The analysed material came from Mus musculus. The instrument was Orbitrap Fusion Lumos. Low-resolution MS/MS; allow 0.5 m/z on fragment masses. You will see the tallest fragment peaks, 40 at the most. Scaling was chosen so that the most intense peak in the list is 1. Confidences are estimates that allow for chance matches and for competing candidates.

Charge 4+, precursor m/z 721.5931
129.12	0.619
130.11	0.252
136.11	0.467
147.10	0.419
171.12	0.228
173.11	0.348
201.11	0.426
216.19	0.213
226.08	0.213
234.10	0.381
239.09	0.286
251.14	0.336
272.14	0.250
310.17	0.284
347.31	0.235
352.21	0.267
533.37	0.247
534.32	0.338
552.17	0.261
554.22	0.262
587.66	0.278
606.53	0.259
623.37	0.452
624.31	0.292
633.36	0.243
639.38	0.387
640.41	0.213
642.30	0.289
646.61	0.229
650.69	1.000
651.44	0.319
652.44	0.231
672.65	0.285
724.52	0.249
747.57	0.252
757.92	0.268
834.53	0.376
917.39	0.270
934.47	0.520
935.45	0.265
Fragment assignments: 147.10 y1, 310.17 y2, 639.38 y5, 934.47 y8, 757.92 y13++, 239.09 b2, 352.21 b3, 552.17 b5, 623.37 b6, 724.52 b7, 834.53 b16++, 129.12 y1-H2O, 917.39 y8-NH3, 534.32 b5-H2O, 650.69 b18+++ or b19-H3PO4+++, 136.11 Y immonium, 640.41 y5 M+1, 935.45 y8 M+1
Rank 1: THLSLATNEDSSLLGKDS[Phospho]PPTPTMYK
Match probability: 65%
Other contenders: THLSLATNEDSSLLGKDSPPT[Phospho]PTMYK 30%
The doubt is over which residue is modified.
Source protein: Palmitoyltransferase ZDHHC5 (Zdhhc5, Q8VDZ4)
Species: Mus musculus